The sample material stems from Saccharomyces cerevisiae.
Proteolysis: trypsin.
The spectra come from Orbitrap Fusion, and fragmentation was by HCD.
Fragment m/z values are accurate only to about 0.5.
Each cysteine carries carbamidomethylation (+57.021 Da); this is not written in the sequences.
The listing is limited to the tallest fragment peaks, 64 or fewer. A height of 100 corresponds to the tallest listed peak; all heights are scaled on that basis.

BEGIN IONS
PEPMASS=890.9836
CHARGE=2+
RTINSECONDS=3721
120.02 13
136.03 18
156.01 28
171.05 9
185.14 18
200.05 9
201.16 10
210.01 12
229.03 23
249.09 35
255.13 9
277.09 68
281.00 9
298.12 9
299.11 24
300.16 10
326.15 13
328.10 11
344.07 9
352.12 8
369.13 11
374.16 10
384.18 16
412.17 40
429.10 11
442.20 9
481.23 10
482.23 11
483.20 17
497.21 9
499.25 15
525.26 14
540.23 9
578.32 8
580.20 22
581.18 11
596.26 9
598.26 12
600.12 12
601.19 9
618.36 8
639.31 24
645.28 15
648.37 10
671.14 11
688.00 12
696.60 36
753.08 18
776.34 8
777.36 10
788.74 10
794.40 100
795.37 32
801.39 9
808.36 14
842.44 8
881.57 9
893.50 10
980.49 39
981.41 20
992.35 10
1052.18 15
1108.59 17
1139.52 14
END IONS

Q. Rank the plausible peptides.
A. YLLPSNISVPTINNVH
Confidence: 99%

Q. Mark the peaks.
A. 156.01 y1; 249.09 a2; 255.13 y2; 277.09 b2; 352.12 y3-NH3; 369.13 y3; 483.20 y4; 578.32 y5-H2O; 596.26 y5; 696.60 y13²⁺; 753.08 y14²⁺; 776.34 y7-H2O; 777.36 y7-NH3; 794.40 y7; 795.37 y7 iso1; 801.39 b7; 893.50 y8; 980.49 y9; 981.41 y9 iso1

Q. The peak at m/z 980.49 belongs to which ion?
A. m/z 980.49: y9, the last 9 residues (SVPTINNVH), charge 1+.

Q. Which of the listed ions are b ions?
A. b2 and b7.